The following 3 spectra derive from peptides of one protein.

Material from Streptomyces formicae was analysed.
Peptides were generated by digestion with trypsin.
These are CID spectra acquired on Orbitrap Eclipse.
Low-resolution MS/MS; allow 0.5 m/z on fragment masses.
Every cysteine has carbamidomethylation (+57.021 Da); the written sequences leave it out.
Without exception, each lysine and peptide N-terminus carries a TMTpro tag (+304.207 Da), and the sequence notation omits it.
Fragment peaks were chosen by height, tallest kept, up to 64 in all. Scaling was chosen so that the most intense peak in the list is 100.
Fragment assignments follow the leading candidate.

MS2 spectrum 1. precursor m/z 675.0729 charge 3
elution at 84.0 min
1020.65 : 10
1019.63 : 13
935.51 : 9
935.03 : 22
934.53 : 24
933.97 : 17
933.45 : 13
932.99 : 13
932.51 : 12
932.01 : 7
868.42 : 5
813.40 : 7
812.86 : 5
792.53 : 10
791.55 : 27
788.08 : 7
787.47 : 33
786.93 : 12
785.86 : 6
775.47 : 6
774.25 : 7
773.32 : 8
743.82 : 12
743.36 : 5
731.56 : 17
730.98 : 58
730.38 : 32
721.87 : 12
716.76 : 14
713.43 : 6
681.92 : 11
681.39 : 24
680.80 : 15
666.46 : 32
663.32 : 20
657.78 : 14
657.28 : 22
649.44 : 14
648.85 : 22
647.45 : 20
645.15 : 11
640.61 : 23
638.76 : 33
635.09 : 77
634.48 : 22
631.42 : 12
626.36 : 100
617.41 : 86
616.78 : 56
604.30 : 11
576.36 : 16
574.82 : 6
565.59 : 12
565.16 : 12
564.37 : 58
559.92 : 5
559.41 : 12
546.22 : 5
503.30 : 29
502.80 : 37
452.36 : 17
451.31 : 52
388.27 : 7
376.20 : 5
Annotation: 451.31 y(1) | 452.36 y(1) M+1 | 502.80 b(6) 2+ | 564.37 y(2) | 616.78 b(8) 2+ | 647.45 b(3) | 663.32 y(3) | 680.80 b(9) 2+ | 730.38 b(10) 2+ | 786.93 b(11) 2+ | 791.55 y(4) | 792.53 y(4) M+1 | 1019.63 y(6) | 1020.65 y(6) M+1
Call: RVSLEDLDQVLK (confidence 99%)

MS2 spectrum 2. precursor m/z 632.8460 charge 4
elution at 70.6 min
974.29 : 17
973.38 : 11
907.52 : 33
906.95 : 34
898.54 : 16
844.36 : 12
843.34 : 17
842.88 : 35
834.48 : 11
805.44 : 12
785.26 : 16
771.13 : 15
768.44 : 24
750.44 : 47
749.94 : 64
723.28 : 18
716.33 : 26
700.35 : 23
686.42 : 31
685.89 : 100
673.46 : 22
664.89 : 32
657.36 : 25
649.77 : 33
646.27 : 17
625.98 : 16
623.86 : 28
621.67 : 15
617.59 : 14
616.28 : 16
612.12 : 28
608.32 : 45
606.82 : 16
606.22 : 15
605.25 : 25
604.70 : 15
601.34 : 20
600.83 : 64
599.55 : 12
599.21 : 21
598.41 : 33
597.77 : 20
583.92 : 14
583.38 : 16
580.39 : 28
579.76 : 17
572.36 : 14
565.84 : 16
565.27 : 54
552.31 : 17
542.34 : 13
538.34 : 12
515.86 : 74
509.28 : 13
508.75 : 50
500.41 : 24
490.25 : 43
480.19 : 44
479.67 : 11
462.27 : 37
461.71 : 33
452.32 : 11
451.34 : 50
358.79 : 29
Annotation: 451.34 y(1) | 452.32 y(1) M+1 | 462.27 a(2) | 490.25 b(2) | 600.83 y(8) 2+ | 608.32 b(9) 2+ | 657.36 y(9) 2+ | 664.89 b(10) 2+ | 685.89 y(10) 2+ | 700.35 b(11) 2+ | 716.33 b(4) | 749.94 y(11) 2+ | 842.88 y(13) 2+ | 906.95 y(14) 2+
Call: ANPEQDAQGIAIEAHLDK (confidence 99%)

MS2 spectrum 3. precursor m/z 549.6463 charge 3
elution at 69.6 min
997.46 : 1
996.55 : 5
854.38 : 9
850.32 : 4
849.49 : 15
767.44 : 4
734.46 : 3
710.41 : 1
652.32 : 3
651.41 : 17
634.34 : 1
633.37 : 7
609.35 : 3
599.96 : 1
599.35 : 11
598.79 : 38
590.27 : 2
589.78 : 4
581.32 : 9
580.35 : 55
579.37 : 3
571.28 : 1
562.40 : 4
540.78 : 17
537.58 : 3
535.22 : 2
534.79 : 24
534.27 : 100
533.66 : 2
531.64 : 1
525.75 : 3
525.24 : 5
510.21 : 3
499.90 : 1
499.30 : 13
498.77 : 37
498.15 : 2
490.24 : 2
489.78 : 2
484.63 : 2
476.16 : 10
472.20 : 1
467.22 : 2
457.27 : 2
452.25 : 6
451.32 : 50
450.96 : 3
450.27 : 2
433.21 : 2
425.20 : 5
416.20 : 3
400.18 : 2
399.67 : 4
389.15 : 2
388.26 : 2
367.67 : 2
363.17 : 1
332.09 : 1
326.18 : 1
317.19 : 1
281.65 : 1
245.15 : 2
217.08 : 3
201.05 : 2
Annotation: 367.67 b(5) 2+ | 425.20 b(6) 2+ | 433.21 b(2) | 451.32 y(1) | 452.25 y(1) M+1 | 498.77 b(7) 2+ | 525.24 b(8)-H2O 2+ | 534.27 b(8) 2+ | 562.40 y(2)-H2O | 580.35 y(2) | 581.32 y(2) M+1 | 589.78 b(9)-H2O 2+ | 598.79 b(9) 2+ | 651.41 y(3) | 652.32 y(3) M+1 | 734.46 b(5) | 849.49 b(6) | 850.32 b(6) M+1 | 996.55 b(7) | 997.46 b(7) M+1
Call: GASLTDFAEK (confidence 99%)

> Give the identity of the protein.
Translation initiation factor IF-2 (infB, A0A291QGN2).

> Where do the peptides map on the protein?
GASLTDFAEK (24-33), ANPEQDAQGIAIEAHLDK (281-298), RVSLEDLDQVLK (394-405).

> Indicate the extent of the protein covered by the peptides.
Coverage 7% (40/613 residues).